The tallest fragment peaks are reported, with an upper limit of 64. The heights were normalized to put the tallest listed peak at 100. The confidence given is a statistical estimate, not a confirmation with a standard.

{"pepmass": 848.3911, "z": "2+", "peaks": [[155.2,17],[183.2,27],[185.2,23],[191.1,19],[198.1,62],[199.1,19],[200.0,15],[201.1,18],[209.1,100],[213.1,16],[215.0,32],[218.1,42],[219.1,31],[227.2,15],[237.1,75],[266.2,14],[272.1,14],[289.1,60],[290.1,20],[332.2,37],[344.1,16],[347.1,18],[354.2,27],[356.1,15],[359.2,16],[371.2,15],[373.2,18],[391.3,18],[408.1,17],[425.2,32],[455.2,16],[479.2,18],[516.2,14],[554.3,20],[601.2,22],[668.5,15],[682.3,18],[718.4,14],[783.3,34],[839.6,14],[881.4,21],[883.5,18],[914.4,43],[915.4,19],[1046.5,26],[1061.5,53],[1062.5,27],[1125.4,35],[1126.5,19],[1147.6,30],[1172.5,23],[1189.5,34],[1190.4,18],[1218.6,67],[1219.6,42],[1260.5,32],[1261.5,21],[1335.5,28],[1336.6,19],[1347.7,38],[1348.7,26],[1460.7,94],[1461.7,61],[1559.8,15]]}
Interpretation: GC[+57.0215]AFAQFMTQEAAQK[+8.0142], very high, 99%
Molecular formula: C66[13C]6H110N18[15N]2O23S2; Monoisotopic mass: 1694.7636 Da; Precursor mass error: +2.4 ppm; Matched intensity: 35%; Backbone bonds with an ion: 12 of 14; From protein: RNA-binding protein 28 (RBM28, Q9NW13); Protein's organism: Homo sapiens; Precursor neutral mass: 1694.768 Da
What each peak is: 155.2: y1, 218.1: b2, 266.2: y2-17, 289.1: b3, 354.2: y3, 408.1: a4, 425.2: y4, 479.2: a5, 554.3: y5, 682.3: y6, 783.3: y7, 839.6: p-18^2, 914.4: y8, 915.4: y8 M+1, 1061.5: y9, 1062.5: y9 M+1, 1125.4: b10-17, 1126.5: b10-17 M+1, 1172.5: y10-17, 1189.5: y10, 1190.4: y10 M+1, 1260.5: y11, 1261.5: y11 M+1

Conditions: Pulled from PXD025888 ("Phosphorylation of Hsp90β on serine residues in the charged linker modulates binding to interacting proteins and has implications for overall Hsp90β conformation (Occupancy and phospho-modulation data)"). Organism: Homo sapiens. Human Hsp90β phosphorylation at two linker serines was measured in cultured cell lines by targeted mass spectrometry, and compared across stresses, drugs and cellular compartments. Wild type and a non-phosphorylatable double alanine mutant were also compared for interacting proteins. Instrument for these spectra: Orbitrap Fusion. Fragments were measured at unit resolution, so match them within 0.5 m/z.